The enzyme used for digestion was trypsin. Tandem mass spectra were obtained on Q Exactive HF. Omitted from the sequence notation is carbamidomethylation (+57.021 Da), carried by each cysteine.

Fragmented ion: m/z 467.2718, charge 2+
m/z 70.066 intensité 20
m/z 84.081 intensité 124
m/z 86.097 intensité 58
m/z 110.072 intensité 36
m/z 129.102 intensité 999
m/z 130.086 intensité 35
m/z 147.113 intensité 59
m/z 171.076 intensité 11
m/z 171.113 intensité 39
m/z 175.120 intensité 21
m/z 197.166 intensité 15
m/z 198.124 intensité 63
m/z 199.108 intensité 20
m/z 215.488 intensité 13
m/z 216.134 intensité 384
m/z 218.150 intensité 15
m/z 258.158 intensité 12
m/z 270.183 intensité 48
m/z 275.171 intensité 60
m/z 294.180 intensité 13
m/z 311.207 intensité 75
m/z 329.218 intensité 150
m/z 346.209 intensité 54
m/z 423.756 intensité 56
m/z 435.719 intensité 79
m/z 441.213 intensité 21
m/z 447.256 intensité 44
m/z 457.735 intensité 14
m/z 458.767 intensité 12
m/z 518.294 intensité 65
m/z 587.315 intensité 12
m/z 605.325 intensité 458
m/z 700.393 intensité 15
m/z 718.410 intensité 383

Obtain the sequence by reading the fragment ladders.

Neutral precursor mass: 932.529 Da, from m/z 467.2718 at charge 2+.

The y series is read from the C-terminus and starts from water plus a proton (19.018):
y1 147.113: +128.095 = K
y2 218.150: +71.037 = A
y3 275.171: +57.021 = G
y4 346.209: +71.038 = A
y5 447.256: +101.047 = T
y6 518.294: +71.038 = A
y7 605.325: +87.031 = S
y8 718.410: +113.085 = L/I
From the last y ion to the intact peptide (MH+): 215.13 = a gap that fits K + S (order open)

We read the b series from the N-terminus, starting from a proton (1.007):
b2 216.134: +215.127 = a gap that fits K + S (order open)
b3 329.218: +113.084 = L/I

Reading, N- to C-terminus: (215.127 Da)LSATAGAK (unresolved stretches are given as masses). Any L could be I.

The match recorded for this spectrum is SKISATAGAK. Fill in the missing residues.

SK accounts for the 215.127 gap (calc. 215.127).
Its calculated mass is 932.529 Da, and the precursor gives 932.529.

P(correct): 99%
Labelled peaks: 84.081 Imm-K-NH3, 86.097 Imm-L/I, 129.102 y1-H2O, 130.086 y1-NH3, 147.113 y1, 198.124 b2-H2O, 199.108 b2-NH3, 216.134 b2, 218.150 y2, 275.171 y3, 311.207 b3-H2O, 329.218 b3, 346.209 y4, 423.756 y9²⁺, 447.256 y5, 518.294 y6, 587.315 y7-H2O, 605.325 y7, 700.393 y8-H2O, 718.410 y8